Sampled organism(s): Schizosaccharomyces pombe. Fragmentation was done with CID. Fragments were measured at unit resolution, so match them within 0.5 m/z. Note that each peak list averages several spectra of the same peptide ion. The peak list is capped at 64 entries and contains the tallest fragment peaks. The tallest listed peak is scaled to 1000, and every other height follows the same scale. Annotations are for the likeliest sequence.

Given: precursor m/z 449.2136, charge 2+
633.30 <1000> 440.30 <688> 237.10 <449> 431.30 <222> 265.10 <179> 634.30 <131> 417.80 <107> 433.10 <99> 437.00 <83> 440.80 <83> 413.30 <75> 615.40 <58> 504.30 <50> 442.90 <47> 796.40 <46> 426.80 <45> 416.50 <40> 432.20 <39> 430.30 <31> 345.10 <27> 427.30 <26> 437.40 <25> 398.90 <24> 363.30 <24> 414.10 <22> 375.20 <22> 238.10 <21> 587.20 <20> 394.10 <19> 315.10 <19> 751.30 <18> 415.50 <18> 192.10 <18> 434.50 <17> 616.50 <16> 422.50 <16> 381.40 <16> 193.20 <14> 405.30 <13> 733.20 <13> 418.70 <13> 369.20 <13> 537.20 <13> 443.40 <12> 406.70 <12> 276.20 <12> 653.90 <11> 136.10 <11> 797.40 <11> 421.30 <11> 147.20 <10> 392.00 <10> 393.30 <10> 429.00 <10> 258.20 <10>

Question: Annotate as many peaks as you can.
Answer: 237.10 -> a2 | 265.10 -> b2 | 375.20 -> y3 | 398.90 -> y6(2+) | 440.30 -> parent-H2O(2+) | 504.30 -> y4 | 615.40 -> y5-H2O | 616.50 -> y5-H2O isotope | 633.30 -> y5 | 634.30 -> y5 isotope | 796.40 -> y6 | 797.40 -> y6 isotope

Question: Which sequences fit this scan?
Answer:
1) TYEEVEK (0.99)

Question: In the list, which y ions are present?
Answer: y3, y4, y5 and y6.

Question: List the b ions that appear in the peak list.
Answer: b2.

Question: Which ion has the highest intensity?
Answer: Peak m/z 633.30 -> y5: the last 5 residues (EEVEK), charge 1+.